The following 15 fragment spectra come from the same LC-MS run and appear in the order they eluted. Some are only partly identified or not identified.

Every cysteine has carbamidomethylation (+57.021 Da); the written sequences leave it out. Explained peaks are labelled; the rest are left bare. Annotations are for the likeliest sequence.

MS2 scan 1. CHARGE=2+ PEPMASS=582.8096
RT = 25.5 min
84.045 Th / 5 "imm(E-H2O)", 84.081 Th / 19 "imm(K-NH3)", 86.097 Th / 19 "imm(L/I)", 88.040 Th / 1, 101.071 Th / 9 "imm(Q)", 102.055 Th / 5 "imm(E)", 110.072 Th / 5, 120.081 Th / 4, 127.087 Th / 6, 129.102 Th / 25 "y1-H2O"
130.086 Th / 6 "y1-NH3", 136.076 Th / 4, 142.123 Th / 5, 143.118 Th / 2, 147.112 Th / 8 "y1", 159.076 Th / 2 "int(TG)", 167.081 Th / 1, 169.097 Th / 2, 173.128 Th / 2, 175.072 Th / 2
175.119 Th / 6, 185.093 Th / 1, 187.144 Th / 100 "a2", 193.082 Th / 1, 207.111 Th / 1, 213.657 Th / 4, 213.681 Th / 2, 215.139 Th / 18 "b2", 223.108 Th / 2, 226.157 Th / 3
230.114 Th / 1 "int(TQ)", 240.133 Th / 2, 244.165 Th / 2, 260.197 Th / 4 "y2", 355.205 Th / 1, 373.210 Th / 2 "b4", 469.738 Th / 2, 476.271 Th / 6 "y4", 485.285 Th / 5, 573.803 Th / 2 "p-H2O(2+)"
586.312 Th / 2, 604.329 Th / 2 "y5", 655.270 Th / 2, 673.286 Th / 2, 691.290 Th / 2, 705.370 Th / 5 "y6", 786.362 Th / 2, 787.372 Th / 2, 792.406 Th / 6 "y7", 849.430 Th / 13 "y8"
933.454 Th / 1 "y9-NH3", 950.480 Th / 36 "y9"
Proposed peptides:
#1 TITGSTQSEIK | 0.75

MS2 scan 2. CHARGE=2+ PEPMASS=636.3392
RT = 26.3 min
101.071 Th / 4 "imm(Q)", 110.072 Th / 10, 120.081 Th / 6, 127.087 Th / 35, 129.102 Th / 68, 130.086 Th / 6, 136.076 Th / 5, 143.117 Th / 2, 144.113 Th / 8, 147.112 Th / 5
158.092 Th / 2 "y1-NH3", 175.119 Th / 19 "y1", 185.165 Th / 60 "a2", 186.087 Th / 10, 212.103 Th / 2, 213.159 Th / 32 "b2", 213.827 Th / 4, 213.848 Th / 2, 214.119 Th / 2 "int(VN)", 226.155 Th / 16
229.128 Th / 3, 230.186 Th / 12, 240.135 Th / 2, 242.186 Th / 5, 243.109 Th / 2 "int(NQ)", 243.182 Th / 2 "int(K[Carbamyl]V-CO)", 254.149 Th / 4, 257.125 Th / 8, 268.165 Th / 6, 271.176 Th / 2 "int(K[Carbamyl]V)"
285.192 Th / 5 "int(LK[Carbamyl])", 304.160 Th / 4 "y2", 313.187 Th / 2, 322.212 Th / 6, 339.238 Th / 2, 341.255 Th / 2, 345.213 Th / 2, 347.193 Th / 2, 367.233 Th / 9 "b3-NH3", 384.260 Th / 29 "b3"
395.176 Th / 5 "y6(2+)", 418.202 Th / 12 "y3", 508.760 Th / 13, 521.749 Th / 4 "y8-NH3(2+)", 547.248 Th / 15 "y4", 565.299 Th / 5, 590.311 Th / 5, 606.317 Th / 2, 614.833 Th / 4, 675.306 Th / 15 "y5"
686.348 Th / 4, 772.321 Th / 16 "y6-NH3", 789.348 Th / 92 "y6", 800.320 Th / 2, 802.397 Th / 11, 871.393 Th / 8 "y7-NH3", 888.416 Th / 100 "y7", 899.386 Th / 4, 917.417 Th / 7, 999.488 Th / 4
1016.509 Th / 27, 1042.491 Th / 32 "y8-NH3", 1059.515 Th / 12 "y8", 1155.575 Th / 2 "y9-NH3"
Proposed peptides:
#1 VLK[Carbamyl]VNQENER | 0.70
#2 [Carbamyl]-VLKVNQENER | 0.20

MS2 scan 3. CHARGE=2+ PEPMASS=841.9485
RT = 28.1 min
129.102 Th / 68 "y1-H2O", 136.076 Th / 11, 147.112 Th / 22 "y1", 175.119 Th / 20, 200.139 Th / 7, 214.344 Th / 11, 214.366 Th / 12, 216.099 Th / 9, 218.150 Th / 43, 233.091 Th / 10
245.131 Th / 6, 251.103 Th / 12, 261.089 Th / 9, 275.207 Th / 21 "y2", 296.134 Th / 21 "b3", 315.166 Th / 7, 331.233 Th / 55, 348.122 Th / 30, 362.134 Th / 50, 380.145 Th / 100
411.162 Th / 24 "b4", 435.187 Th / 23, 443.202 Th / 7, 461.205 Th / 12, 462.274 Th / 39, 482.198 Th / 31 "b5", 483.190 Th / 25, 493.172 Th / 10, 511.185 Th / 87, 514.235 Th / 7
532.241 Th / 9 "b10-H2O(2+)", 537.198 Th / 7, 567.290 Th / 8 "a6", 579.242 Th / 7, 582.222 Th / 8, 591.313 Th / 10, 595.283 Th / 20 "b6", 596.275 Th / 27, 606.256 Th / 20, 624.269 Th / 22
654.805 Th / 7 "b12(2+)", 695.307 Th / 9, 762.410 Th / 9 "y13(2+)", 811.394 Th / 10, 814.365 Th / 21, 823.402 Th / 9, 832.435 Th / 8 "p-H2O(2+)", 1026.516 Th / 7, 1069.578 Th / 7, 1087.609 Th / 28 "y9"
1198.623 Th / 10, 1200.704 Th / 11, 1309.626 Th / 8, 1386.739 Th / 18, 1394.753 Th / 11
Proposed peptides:
#1 TGHDALTQEQNLVKK isolated at M+1 | 0.99
Share of listed intensity explained: 25%
Order not fixed by the main ion series: T1-G2, T7-L12

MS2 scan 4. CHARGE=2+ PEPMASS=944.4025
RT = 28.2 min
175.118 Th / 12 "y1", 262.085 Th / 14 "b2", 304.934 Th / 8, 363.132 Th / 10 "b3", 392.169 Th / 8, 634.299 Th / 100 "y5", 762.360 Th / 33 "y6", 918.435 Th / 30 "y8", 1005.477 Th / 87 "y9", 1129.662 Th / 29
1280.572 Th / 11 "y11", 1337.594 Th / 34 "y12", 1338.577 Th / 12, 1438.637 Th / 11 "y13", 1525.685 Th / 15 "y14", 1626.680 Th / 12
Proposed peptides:
#1 TCTSTGGW[Dioxidation]SGVQPTCTR | 0.90
Share of listed intensity explained: 84%
Order not fixed by the main ion series: T1-C2, G7-W8, G10-V11, P13-T16

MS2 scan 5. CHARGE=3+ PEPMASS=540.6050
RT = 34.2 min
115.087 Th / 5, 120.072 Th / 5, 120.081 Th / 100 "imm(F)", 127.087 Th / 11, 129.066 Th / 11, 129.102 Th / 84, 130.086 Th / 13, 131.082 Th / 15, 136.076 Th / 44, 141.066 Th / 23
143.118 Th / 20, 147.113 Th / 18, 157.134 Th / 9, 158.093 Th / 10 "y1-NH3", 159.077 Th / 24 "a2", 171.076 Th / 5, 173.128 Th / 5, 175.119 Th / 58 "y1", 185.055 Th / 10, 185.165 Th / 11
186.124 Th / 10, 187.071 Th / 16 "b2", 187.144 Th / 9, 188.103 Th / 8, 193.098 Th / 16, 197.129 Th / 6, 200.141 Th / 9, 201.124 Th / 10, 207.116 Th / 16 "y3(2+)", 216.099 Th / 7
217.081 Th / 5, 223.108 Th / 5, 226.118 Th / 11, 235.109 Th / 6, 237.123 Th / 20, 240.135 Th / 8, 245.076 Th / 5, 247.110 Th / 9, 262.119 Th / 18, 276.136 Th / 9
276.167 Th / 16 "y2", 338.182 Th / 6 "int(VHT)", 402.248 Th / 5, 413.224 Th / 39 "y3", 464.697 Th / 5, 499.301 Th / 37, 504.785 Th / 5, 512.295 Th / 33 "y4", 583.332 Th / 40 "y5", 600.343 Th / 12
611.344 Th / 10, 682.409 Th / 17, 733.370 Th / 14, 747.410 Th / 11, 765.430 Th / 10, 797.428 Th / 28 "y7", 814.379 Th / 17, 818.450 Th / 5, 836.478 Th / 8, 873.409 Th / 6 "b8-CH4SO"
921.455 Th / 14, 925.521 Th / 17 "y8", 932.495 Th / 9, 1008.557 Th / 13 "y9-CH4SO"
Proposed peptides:
#1 ADFNVM[Oxidation]KDVAVHTR isolated at M+1 | 0.98
Share of listed intensity explained: 40%
Order not fixed by the main ion series: A1-D2, F3-M6, D8-V9

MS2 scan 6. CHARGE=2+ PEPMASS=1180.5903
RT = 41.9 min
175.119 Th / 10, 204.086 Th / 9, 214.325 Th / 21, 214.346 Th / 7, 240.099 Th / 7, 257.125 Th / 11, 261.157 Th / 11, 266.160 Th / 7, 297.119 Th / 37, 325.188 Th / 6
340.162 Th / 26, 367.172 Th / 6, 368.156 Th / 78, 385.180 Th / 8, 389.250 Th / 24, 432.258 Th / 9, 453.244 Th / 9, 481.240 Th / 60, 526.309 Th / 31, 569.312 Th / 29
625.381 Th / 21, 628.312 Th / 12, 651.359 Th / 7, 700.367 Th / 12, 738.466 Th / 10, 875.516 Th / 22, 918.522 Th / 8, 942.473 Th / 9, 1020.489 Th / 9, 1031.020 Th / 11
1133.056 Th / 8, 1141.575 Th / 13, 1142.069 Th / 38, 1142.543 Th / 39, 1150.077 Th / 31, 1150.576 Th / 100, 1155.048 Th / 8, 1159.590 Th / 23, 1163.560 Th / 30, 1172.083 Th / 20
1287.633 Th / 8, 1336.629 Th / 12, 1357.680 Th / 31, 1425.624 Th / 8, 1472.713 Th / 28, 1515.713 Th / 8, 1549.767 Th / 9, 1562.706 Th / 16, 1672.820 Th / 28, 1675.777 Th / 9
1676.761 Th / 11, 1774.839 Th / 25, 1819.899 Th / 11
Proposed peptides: no reliable match

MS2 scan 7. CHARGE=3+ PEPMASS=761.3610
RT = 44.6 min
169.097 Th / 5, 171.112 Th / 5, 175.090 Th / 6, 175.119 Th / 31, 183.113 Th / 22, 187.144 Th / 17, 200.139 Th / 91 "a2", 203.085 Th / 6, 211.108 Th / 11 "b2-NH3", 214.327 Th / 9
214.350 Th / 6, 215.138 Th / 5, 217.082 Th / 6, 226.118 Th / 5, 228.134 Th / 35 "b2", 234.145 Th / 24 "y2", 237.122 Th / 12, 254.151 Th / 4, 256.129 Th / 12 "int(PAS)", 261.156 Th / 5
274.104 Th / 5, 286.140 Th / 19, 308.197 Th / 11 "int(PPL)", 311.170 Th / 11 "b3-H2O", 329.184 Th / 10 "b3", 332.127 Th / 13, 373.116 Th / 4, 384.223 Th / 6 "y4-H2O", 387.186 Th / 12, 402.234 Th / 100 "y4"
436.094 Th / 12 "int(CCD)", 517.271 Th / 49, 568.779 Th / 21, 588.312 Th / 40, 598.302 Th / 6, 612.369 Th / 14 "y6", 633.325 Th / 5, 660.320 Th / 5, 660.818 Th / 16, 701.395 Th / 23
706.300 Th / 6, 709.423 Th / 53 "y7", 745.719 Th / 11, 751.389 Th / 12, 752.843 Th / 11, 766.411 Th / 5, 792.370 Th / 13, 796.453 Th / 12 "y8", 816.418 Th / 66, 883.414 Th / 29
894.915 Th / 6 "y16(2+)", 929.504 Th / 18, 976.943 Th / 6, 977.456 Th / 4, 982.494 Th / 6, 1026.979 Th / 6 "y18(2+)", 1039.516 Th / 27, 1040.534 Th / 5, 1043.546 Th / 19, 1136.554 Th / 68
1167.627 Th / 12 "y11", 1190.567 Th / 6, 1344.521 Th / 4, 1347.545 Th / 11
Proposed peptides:
#1 NLTYCCDSVKNESPPLPASK isolated at M+2 | 0.90
Share of listed intensity explained: 38%
Order not fixed by the main ion series: N1-L2, C5-V9, K10-E12, P15-L16, P17-A18, S19-K20

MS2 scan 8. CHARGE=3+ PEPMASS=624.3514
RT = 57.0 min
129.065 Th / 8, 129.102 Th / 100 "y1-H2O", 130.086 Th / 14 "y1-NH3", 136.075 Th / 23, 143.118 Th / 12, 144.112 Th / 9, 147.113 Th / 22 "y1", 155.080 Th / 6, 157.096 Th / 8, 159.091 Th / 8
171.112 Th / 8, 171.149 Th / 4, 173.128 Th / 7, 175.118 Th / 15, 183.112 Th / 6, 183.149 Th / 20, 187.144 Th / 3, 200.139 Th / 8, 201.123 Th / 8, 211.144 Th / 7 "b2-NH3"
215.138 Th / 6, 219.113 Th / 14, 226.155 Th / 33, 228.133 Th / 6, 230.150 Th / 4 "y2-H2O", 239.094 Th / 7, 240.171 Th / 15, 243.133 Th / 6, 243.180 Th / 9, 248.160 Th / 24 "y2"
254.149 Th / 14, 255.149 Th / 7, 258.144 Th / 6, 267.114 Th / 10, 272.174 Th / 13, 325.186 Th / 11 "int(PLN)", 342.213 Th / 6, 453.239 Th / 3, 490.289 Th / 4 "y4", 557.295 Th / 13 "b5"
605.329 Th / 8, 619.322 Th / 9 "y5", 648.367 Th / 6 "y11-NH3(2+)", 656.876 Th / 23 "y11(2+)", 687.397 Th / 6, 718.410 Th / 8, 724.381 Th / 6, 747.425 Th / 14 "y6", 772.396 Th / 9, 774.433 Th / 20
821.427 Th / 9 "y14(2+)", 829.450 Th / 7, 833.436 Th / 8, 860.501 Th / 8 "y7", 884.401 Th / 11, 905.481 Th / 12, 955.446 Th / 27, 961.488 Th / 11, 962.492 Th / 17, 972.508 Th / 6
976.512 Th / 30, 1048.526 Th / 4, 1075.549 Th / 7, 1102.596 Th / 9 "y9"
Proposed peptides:
#1 KVVDDPLNQIKELETK isolated at M+2 | 0.99
Share of listed intensity explained: 35%
Order not fixed by the main ion series: K1-V2, V3-D5, P6-L7, N8-Q9, L13-E14

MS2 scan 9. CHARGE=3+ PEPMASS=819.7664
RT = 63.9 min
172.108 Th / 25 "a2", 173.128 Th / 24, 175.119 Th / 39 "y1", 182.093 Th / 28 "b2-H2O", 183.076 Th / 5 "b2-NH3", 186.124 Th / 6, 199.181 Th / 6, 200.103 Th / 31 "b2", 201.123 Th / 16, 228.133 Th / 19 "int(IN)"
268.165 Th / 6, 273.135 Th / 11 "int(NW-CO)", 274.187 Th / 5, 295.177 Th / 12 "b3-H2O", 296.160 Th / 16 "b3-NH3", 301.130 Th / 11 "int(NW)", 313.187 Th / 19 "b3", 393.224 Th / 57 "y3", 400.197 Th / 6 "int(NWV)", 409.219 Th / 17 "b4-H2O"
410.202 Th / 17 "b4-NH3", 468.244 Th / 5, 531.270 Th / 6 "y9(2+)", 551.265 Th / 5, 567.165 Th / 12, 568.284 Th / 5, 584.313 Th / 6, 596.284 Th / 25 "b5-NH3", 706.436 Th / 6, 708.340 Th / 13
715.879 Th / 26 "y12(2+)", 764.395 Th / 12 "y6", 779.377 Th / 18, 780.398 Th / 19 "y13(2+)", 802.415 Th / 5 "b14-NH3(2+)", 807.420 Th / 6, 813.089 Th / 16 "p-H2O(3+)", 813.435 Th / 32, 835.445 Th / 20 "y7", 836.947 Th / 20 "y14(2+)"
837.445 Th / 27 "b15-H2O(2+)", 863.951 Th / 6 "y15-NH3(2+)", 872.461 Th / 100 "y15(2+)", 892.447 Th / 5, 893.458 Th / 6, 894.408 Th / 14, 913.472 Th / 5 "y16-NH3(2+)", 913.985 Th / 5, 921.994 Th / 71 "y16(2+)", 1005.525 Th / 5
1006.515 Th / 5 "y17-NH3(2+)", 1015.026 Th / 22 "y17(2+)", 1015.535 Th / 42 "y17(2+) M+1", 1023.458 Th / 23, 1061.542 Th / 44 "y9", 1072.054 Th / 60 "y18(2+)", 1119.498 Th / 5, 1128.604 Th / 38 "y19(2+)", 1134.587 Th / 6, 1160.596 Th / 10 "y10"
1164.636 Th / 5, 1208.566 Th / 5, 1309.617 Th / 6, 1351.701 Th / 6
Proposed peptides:
#1 QAINWVALENRVPEAQKDAFR isolated at M+2 | 0.99
Share of listed intensity explained: 77%
Order not fixed by the main ion series: Q1-A2, N10-R11, P13-E14, Q16-D18, A19-F20

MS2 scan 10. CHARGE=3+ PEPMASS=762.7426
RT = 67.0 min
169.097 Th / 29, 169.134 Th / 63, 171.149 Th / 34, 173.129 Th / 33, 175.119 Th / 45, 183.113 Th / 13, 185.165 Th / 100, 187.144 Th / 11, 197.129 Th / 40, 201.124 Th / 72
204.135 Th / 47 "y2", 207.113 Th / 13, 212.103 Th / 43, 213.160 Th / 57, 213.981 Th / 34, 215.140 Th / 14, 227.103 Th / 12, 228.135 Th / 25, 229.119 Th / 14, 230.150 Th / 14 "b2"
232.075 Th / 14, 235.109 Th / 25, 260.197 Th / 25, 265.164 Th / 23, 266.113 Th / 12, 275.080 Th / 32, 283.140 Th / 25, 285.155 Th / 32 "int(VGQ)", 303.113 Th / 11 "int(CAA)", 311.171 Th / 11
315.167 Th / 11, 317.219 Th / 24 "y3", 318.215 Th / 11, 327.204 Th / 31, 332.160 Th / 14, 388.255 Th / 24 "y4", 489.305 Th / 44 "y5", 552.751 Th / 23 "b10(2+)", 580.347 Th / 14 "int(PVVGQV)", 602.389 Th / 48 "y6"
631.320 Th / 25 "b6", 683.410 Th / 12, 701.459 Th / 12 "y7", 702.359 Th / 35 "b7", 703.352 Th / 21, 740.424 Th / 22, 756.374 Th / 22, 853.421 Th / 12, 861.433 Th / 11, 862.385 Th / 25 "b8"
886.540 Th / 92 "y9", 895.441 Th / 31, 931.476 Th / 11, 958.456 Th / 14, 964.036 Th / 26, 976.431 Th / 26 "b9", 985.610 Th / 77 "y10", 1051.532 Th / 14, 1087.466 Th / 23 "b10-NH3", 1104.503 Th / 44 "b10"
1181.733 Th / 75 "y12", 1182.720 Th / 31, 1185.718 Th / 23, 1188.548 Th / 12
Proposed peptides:
#1 TKGLCAACNQPVVGQVITALGK isolated at M+1 | 0.99
Share of listed intensity explained: 38%
Order not fixed by the main ion series: T1-K2, G3-A6, P11-V12, G14-Q15, G21-K22

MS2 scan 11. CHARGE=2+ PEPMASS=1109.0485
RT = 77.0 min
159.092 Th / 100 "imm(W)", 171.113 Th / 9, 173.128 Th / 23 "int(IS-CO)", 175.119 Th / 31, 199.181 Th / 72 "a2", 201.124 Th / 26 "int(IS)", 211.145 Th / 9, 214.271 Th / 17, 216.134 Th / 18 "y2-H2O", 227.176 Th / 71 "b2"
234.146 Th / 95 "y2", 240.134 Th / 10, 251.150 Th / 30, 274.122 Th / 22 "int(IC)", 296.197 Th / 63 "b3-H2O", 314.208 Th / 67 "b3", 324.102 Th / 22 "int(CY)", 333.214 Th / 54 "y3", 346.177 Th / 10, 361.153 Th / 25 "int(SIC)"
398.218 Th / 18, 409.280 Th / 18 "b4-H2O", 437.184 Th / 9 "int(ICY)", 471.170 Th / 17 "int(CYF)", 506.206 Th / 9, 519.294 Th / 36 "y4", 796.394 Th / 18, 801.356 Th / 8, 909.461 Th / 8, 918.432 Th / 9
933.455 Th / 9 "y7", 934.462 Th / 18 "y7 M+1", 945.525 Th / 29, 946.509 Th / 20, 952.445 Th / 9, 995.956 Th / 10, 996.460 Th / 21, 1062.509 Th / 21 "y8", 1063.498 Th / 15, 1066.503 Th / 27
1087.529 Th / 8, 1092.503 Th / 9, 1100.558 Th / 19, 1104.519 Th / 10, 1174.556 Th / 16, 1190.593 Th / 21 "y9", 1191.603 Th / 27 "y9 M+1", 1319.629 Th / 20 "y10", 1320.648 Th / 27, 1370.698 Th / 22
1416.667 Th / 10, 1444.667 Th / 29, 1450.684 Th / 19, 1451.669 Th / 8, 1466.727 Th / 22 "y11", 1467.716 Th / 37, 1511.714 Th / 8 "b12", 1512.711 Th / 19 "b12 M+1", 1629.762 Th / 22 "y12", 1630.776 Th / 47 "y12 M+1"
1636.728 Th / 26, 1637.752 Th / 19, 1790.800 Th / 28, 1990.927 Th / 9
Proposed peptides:
#1 LISICYFEKENNWWVSK isolated at M+1 | 0.98
Share of listed intensity explained: 61%
Order not fixed by the main ion series: I4-C5, S16-K17

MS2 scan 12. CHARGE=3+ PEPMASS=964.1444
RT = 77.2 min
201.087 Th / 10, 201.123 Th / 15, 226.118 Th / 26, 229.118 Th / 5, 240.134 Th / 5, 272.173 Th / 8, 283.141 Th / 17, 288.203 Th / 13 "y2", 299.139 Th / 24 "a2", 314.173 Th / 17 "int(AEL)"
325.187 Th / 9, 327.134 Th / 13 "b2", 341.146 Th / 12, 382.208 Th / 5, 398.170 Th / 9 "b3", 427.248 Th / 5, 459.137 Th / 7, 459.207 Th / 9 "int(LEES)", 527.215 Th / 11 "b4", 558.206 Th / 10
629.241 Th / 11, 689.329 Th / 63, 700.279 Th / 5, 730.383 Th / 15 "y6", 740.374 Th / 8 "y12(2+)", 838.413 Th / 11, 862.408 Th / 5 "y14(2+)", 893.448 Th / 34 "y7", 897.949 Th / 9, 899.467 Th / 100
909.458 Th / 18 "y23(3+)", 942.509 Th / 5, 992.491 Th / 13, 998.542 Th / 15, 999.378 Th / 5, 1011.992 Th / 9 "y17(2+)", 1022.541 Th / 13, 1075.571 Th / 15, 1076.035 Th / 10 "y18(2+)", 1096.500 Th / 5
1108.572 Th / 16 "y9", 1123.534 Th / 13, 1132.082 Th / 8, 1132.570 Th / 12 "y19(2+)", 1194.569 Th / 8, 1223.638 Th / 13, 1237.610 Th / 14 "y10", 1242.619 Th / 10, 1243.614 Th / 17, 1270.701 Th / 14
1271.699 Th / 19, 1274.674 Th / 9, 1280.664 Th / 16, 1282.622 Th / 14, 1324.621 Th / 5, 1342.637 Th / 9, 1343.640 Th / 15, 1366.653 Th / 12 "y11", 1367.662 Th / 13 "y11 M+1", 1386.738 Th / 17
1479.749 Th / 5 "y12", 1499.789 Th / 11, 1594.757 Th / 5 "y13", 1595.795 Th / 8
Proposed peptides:
#1 YYAEVLKEVAQ[Deamidated]DLEESKYQNAELR isolated at M+1 | 0.90
Share of listed intensity explained: 31%
Order not fixed by the main ion series: E8-A10, S16-K17, Q19-E22, L23-R24

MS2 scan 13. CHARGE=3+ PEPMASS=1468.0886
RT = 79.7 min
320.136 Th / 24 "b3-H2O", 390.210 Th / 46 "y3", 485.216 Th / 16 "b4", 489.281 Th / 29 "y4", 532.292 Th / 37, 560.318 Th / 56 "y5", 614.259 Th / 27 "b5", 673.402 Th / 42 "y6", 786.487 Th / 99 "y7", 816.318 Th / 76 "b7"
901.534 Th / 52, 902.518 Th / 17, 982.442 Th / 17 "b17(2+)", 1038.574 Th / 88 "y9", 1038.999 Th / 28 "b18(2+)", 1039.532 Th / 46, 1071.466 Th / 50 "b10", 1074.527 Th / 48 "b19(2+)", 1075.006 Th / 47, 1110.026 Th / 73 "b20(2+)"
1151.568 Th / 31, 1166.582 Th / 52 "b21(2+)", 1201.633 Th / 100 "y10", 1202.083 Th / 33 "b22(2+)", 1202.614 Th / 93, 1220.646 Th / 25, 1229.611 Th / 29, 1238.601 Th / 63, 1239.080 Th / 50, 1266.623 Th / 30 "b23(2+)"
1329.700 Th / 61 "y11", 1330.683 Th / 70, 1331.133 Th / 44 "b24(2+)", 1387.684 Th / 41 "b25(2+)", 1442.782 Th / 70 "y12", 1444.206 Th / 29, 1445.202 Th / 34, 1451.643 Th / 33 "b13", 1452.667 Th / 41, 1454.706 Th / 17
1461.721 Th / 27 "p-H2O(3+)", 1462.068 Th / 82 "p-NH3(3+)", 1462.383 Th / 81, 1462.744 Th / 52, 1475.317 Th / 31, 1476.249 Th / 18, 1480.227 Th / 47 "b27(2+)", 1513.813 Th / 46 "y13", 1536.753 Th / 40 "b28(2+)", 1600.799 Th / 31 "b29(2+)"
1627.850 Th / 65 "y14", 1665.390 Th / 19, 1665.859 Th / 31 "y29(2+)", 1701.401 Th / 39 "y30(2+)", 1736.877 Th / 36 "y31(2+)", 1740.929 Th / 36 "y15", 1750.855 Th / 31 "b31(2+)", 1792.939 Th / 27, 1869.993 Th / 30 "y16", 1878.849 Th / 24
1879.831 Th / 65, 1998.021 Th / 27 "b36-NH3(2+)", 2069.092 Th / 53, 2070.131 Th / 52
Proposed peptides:
#1 HEAFESDLAAHQDRVEQIAAIAQ[Deamidated]ELNALQYHDILAVNTR isolated at M+1 | 0.55
#2 HEAFESDLAAHQDRVEQIAAIAQELNALQYHDILAVNTR isolated at M+2 | 0.35

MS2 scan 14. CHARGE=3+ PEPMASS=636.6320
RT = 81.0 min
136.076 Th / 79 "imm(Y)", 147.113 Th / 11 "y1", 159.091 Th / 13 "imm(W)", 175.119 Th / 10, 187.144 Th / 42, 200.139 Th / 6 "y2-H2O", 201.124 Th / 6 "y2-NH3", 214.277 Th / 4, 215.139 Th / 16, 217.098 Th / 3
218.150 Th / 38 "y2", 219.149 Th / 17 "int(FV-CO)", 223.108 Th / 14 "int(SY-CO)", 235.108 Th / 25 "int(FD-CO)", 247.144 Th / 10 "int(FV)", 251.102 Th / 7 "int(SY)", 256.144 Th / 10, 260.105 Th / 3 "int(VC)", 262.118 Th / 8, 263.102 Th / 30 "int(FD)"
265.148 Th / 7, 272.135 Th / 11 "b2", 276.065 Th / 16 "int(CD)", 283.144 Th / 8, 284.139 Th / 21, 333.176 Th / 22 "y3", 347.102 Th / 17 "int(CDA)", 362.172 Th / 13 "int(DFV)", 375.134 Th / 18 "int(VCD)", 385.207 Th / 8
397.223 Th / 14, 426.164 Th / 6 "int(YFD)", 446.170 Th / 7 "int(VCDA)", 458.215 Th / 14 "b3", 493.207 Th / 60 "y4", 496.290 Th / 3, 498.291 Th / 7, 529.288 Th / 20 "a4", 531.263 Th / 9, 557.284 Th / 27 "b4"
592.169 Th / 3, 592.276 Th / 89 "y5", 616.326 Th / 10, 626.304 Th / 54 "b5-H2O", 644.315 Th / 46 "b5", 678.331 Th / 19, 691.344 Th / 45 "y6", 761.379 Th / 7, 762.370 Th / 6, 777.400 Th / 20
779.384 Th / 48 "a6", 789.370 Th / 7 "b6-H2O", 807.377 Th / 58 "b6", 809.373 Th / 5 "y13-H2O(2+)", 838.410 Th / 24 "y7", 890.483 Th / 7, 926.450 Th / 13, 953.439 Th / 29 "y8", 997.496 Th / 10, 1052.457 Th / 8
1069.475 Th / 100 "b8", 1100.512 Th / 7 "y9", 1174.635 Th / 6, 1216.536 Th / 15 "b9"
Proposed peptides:
#1 RDWVSYFDFVVCDAK isolated at M+1 | 0.99
Share of listed intensity explained: 78%
Order not fixed by the main ion series: R1-D2

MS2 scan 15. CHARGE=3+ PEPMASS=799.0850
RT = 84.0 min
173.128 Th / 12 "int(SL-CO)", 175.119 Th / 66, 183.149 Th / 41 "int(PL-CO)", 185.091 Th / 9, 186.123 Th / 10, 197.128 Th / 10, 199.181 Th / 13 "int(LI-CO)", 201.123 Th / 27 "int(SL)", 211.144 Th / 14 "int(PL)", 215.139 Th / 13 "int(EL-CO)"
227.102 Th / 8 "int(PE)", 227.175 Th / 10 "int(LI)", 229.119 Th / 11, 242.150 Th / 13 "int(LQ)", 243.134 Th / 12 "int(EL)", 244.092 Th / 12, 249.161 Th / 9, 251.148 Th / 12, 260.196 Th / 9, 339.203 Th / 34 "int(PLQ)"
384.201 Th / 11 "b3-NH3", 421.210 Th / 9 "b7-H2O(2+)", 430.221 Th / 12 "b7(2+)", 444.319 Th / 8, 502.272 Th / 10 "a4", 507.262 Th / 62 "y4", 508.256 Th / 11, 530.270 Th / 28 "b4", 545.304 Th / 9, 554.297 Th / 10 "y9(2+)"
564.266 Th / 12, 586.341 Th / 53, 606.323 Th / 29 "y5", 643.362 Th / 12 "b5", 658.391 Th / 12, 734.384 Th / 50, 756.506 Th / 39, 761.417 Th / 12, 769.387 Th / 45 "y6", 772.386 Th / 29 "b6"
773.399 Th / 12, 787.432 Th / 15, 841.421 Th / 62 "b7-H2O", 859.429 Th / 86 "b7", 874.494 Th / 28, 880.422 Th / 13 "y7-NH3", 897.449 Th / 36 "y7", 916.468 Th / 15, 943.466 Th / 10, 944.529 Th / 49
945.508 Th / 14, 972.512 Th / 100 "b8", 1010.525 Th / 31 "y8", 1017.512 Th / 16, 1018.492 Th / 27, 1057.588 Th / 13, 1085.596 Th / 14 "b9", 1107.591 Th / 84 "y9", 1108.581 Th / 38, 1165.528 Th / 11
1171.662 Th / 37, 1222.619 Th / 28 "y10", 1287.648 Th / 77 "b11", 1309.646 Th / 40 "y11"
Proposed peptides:
#1 RFPELESLISDPLQYVCTVK isolated at M+1 | 0.99
Share of listed intensity explained: 62%
Order not fixed by the main ion series: R1-E4, C17-K20

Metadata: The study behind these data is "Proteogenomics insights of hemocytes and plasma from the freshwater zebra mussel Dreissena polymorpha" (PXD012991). The sample comes from Dreissena polymorpha. enzyme=trypsin. Data were collected on Q Exactive.